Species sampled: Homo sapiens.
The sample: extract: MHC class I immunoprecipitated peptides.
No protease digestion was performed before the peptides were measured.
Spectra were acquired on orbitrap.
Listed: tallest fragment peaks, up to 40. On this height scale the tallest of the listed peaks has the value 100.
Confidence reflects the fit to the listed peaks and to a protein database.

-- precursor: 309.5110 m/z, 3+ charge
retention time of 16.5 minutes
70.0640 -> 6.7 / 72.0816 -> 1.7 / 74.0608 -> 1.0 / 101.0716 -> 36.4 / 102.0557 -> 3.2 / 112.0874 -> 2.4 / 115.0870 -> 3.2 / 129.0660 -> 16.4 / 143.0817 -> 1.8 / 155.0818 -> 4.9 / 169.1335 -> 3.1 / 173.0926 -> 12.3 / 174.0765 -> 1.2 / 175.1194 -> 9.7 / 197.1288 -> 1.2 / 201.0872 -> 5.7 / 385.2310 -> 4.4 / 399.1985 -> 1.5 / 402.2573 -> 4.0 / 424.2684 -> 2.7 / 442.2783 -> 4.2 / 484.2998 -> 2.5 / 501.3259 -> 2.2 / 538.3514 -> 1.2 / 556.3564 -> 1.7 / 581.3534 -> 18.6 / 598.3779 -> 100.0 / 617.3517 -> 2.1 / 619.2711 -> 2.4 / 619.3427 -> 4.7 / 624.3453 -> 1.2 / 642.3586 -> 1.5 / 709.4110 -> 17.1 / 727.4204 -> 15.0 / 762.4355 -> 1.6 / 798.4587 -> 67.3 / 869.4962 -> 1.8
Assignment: GAAEPVARR
Match confidence: 99%
Modified residues: none; Elemental formula: C38H67N15O12; Calculated mass: 925.5094 Da; Share of listed intensity explained: 92%; Bonds covered: 7 of 8; Protein: Enhancer of filamentation 1 (NEDD9, Q14511); Organism: Homo sapiens; Residues the ladder does not order: A7-R8
Assigned peaks:
y(1): 175.1194
y(3): 402.2573
y(4): 501.3259
y(5): 598.3779
y(6): 727.4204
y(7): 798.4587
y(8): 869.4962
b(2): 129.0660
y(3)-NH3: 385.2310
y(4)-NH3: 484.2998
y(5)-NH3: 581.3534
y(6)-H2O: 709.4110
a(2): 101.0716
internal AA-CO: 115.0870
internal AA: 143.0817
internal PV-CO: 169.1335
internal AE-CO: 173.0926
internal PV: 197.1288
internal AE: 201.0872
internal PVAR: 424.2684
imm. P: 70.0640
imm. V: 72.0816
imm. E: 102.0557
imm. R-NH3: 112.0874